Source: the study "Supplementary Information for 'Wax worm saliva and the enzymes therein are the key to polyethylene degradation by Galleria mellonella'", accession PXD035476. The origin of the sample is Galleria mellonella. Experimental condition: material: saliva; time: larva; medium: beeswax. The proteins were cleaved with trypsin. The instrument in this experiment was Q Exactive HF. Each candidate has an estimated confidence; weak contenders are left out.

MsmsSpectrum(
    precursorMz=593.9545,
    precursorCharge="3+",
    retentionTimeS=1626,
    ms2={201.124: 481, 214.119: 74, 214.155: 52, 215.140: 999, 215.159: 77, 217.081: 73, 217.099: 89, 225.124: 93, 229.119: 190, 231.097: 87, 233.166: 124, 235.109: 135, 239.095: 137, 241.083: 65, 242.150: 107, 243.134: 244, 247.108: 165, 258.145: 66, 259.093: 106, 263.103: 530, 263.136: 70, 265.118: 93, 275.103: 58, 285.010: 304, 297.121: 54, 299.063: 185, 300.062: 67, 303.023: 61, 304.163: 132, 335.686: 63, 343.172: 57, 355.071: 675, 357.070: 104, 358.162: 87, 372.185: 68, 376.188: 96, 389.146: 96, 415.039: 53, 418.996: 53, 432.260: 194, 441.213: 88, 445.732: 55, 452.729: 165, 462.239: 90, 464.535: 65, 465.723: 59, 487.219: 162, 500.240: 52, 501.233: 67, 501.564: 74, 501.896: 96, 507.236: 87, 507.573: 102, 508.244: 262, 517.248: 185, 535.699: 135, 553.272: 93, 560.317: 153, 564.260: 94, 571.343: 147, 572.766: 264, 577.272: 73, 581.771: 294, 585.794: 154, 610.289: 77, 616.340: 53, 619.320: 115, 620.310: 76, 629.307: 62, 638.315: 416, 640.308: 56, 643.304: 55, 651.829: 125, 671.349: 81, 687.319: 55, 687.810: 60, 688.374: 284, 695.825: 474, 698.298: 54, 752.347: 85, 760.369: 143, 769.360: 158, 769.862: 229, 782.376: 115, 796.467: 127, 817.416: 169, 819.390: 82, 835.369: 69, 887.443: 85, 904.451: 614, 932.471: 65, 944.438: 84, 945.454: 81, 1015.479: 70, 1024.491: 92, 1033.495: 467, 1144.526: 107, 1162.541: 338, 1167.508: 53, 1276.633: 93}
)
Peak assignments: 304.163 -> y(2) +ER; 432.260 -> y(3) +K; 560.317 -> y(4) +Q; 688.374 -> y(5) +Q; 817.416 -> y(6) +E; 904.451 -> y(7) +S; 452.729 -> y(7)^2+; 1033.495 -> y(8) +E; 517.248 -> y(8)^2+; 1162.541 -> y(9) +E; 581.771 -> y(9)^2+; 638.315 -> y(10)^2+ +L; 695.825 -> y(11)^2+ +D; 769.360 -> y(12)^2+ +F; 243.134 -> b(2) +EI; 671.349 -> y(5)-17; 335.686 -> y(5)-18^2+; 1015.479 -> y(8)-18; 508.244 -> y(8)-18^2+; 1144.526 -> y(9)-18; 572.766 -> y(9)-18^2+; 629.307 -> y(10)-18^2+; 687.319 -> y(11)-17^2+; 225.124 -> b(2)-18; 487.219 -> b(4)-18; 215.140 -> a(2); 201.124 -> internal-DL-28; 217.081 -> internal-ES; 229.119 -> internal-DL; 231.097 -> internal-EE-28; 235.109 -> internal-FD-28; 241.083 -> internal-EE-18; 258.145 -> internal-KE; 259.093 -> internal-EE; 263.103 -> internal-FD; 358.162 -> internal-DLE; 376.188 -> internal-IFD; 769.862 -> y(12)^2+ 13C
Best match: EIFDLEESEQQKER (confidence 0.99)
Matched intensity: 58% | Protein: Heat shock protein 83 (LOC113513388, A0ABM3MGJ1) | Protein positions: 592-605